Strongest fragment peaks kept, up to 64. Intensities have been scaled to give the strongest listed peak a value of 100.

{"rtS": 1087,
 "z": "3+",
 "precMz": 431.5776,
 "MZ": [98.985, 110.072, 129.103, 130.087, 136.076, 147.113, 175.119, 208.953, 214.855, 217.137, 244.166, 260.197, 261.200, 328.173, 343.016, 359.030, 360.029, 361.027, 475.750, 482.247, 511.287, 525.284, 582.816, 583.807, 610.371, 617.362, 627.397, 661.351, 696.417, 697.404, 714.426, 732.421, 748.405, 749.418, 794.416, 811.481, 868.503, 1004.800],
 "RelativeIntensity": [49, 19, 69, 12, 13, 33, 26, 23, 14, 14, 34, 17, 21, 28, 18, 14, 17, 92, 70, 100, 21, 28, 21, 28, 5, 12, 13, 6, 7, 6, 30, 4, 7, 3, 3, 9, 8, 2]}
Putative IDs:
- GRGGPGPSQRVPK (prob. 99%)
Modifications: none
Monoisotopic mass: 1291.7109 Da
Taxon: Mus musculus
Annotation:
129.103 → y1-H2O
130.087 → y1-NH3
147.113 → y1
244.166 → y2
328.173 → b4
475.750 → b10++
482.247 → b6
525.284 → b11++
610.371 → y5-NH3
627.397 → y5
696.417 → y6-H2O
697.404 → y6-NH3
714.426 → y6
811.481 → y7
868.503 → y8

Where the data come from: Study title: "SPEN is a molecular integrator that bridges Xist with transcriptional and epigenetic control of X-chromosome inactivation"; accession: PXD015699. This one is from Mus musculus. The sample: material: nuclear extract; extract: GFP-trap immunoprecipitate. Protein digestion was performed with trypsin. Instrument used: Q Exactive HF-X. Fragmentation used: HCD.